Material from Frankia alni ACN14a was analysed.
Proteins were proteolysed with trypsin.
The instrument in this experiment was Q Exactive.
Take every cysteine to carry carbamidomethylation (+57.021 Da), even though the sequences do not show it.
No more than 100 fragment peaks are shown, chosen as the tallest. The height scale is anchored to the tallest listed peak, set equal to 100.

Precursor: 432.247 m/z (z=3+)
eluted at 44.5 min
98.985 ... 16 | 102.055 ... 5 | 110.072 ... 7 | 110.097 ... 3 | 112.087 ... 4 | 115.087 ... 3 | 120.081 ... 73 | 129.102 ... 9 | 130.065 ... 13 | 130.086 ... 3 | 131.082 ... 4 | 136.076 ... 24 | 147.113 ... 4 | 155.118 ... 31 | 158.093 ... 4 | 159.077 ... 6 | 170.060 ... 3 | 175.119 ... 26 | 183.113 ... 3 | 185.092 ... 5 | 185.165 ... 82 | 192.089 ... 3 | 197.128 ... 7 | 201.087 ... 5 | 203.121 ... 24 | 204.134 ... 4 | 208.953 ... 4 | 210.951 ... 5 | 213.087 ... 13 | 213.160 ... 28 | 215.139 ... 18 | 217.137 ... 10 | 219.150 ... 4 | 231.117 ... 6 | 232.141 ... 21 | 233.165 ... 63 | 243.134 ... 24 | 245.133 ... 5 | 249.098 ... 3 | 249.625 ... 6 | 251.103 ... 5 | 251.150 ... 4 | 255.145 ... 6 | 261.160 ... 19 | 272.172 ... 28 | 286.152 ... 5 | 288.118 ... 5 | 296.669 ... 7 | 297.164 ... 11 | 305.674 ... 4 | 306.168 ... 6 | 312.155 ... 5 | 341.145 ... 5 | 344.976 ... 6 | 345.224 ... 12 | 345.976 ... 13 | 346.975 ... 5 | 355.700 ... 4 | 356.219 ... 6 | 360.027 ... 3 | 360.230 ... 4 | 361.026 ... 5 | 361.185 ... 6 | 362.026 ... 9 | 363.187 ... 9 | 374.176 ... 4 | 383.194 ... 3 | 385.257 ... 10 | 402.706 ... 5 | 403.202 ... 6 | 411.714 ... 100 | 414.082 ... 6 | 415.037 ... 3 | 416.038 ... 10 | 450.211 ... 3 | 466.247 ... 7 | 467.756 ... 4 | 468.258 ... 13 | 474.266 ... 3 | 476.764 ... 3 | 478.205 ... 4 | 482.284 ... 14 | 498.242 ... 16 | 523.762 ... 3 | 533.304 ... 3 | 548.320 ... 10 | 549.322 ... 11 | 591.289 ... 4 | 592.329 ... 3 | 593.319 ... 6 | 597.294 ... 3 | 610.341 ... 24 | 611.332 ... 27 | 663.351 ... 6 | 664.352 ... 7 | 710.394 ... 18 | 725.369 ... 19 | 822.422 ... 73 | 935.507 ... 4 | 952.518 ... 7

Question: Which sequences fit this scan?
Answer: VLFLPDQHLGR
Reliability: high, 99%

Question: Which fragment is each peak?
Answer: 110.072: immonium H, 112.087: immonium R-NH3, 120.081: immonium F, 158.093: y1-NH3+, 175.119: y1+, 185.092: int PD-CO, 185.165: a2+, 213.087: int PD, 213.160: b2+, 232.141: y2+, 233.165: int LF-CO, 251.150: int HL, 261.160: int LF, 297.164: y5-NH3++, 305.674: y5++, 341.145: int PDQ, 345.224: y3+, 360.230: b3+, 363.187: y6++, 402.706: y7-H2O++, 403.202: y7-NH3++, 411.714: y7++, 468.258: y8++, 478.205: int PDQH, 482.284: y4+, 591.289: int PDQHL, 593.319: y5-NH3+, 610.341: y5+, 725.369: y6+, 822.422: y7+, 935.507: y8+